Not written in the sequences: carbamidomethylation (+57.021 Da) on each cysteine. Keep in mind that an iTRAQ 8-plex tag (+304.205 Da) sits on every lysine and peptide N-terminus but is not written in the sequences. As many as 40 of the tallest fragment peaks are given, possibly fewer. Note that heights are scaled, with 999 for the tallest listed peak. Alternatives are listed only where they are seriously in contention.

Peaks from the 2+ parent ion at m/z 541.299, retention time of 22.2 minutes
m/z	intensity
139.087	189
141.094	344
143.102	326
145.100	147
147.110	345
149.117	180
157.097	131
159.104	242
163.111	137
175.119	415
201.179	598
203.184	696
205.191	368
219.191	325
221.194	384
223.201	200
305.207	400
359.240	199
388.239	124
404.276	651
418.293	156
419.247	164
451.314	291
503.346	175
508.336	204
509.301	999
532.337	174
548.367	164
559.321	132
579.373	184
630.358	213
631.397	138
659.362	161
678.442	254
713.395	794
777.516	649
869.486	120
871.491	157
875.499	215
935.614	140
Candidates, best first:
  M(ox)AAEALR, probability 0.90
Modified residues: oxidation on M1
Theoretical neutral mass: 1080.5904 Da
Intensity explained: 18%
Interpreted peaks:
175.12,y1
359.24,y3
559.32,y5
630.36,y6
659.36,b4-64
509.30,prec-64^2

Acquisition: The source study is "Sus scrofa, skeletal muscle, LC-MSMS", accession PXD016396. Species sampled: Sus scrofa domesticus. Sample details: run type: fraction series; strain: Duroc x Landrace x Large White crossbred; material: longissimus dorsi skeletal muscle; multiplexed diets: control (1.31% lysine), lysine deficiency (0.83% lysine), lysine rescue, pooled reference; fraction: 14. Proteins were proteolysed with trypsin. MS2 spectra: HCD, acquired on Orbitrap Fusion.